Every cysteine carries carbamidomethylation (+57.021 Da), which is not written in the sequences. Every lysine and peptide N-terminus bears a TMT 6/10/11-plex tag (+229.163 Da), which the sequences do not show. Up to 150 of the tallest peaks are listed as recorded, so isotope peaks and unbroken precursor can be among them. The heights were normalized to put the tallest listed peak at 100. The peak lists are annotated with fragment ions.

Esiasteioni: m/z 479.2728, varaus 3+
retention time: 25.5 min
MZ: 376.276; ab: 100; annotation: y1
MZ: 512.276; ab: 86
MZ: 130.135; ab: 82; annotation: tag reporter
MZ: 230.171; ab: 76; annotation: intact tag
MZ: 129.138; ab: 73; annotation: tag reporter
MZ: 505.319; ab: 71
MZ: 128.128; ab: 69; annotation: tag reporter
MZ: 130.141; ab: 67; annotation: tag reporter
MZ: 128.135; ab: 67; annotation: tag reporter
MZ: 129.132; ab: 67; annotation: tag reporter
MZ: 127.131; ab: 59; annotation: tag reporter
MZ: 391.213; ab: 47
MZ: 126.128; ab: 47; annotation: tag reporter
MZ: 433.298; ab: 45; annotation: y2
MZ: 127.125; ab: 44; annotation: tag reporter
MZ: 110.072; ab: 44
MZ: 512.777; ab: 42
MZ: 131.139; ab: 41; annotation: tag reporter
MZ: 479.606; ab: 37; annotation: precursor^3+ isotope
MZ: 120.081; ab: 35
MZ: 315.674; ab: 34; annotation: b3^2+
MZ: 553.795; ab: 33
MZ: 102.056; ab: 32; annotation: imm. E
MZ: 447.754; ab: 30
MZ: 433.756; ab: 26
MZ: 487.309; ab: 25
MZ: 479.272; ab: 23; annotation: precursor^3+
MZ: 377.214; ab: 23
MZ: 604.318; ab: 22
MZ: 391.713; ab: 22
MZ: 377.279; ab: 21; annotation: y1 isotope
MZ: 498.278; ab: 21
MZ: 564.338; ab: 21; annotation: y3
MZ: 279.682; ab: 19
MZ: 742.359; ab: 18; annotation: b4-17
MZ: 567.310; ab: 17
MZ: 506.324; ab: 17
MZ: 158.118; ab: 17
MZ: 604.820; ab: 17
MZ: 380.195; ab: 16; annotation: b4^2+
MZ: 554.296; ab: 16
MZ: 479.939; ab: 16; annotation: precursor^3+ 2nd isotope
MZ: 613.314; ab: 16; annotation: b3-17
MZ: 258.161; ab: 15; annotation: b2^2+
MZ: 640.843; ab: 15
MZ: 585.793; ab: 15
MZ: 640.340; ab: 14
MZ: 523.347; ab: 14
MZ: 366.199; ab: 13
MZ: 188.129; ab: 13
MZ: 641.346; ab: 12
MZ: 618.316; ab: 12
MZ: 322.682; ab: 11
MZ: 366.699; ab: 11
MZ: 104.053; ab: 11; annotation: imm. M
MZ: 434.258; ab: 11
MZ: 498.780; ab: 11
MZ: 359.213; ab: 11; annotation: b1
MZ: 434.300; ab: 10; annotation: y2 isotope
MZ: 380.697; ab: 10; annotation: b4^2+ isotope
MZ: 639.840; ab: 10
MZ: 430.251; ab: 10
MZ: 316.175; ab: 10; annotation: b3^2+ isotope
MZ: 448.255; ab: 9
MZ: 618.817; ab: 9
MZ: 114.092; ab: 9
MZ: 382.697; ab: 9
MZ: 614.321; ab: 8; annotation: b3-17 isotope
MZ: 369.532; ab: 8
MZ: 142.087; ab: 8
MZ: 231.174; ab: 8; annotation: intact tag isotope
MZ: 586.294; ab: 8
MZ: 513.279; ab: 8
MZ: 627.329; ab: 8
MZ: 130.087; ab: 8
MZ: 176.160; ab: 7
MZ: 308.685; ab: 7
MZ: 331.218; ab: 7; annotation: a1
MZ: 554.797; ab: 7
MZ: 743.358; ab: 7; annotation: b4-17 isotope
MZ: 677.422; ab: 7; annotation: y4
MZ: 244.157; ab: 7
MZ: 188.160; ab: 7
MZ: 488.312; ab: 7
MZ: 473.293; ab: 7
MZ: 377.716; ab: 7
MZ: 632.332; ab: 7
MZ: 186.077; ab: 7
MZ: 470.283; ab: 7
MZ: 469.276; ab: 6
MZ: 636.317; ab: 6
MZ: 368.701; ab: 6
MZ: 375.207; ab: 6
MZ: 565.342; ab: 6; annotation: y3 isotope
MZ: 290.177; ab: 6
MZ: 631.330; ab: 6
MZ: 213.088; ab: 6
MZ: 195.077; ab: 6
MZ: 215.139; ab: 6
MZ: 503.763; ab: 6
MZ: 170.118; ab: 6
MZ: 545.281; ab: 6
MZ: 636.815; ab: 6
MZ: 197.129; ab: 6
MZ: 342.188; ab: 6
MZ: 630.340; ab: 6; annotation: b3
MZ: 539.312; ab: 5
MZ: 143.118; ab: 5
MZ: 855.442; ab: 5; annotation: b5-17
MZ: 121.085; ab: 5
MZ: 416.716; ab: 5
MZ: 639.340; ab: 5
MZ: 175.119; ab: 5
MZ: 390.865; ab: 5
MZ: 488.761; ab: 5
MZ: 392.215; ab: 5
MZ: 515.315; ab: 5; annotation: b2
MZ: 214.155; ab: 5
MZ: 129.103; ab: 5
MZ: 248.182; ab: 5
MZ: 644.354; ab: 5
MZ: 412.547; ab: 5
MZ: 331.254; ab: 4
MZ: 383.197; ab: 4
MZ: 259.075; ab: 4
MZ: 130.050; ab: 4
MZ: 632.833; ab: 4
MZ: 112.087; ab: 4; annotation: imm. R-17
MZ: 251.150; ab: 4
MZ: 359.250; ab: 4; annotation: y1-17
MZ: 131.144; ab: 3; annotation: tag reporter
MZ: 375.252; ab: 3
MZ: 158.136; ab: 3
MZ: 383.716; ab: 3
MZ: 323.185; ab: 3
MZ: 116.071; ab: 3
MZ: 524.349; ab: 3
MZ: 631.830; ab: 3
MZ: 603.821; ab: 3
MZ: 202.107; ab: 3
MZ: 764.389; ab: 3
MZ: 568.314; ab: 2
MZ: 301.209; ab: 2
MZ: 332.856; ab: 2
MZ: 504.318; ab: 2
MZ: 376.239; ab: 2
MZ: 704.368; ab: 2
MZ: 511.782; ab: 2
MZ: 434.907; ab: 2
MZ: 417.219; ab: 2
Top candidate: ERDELMGK (almost certain, 99%)
Mods: only the fixed ones
Monoisotopic mass: 1434.7906 Da
Mass error: +4.1 ppm
Matched intensity: 50%
Taxon: Mus musculus
Precursor neutral mass: 1434.797 Da
Order taken from the database: none

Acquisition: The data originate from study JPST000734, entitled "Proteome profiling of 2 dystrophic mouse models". Source organism: Mus musculus. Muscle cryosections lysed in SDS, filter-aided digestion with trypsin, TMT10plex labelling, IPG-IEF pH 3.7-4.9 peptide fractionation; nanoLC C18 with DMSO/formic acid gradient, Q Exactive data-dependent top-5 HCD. Enzyme: trypsin. These are HCD spectra acquired on Q Exactive.